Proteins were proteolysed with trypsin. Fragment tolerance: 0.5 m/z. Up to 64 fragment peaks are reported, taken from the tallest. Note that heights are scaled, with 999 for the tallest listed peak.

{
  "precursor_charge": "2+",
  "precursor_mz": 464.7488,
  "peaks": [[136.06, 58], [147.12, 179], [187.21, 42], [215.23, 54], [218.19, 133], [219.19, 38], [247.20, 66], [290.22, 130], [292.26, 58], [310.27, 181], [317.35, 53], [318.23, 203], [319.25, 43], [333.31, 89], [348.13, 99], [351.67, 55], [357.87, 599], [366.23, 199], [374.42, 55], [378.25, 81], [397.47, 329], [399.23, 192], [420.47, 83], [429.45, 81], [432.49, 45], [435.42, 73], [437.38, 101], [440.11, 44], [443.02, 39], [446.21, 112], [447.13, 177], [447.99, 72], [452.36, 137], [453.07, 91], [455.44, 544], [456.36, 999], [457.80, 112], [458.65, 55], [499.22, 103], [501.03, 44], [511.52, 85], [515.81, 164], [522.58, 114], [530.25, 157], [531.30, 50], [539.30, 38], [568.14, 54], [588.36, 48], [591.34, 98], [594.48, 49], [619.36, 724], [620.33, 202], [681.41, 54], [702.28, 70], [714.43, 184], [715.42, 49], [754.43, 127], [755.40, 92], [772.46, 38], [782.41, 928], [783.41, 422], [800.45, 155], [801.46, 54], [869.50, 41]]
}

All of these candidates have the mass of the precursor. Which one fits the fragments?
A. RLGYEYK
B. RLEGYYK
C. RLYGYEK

B
b and y ions matched in the spectrum: 5 for A, 8 for B and 3 for C.

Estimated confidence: 99%
Peak labels: immonium Y (136.06) | y1+ (147.12) | y2-H2O+ (292.26) | y2+ (310.27) | b3+ (399.23) | parent-H2O++ (455.44) | y4+ (530.25) | y4+ iso1 (531.30) | a5+ (591.34) | b5+ (619.36) | b5+ iso1 (620.33) | y6-H2O+ or a6+ (754.43) | y6+ (772.46) | b6+ (782.41) | b6+ iso1 (783.41)